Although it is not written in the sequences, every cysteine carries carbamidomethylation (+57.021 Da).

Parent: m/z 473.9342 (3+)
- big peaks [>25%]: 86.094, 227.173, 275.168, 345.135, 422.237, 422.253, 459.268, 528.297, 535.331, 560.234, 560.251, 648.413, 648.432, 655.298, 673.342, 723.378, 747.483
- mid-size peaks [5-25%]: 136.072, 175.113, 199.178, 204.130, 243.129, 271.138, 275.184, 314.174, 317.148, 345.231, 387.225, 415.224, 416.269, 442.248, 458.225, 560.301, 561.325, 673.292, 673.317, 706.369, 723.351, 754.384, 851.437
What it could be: {"SQTDQLVLIFAGK": "99%"}
Precursor mass error: +2.7 ppm; Cleavages seen: 8 of 12; Protein's organism: Homo sapiens; Precursor neutral mass: 1418.781 Da; Order not shown by the fragments: S1-T3, D4-Q5, G12-K13
Assignments:
204.130	y_2
275.168	y_3
422.237	y_4
535.331	y_5
648.413	y_6
747.483	y_7
317.148	b_3
560.234	b_5
673.317	b_6
655.298	b_6-H2O
754.384	b_7-H2O
458.225	int(TDQL)
86.094	Imm-L/I

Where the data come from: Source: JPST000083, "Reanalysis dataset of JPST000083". The sample was taken from Homo sapiens. Deep proteome profiling of a human induced pluripotent stem cell line by single-shot LC-MS/MS on a two-meter monolithic silica C18 capillary column without prefractionation. there are no experimental groups. Experimental condition: strain: 414C2 induced pluripotent stem cell line; material: cells. The peptides come from proteins digested with trypsin. Spectrometer: TripleTOF 5600.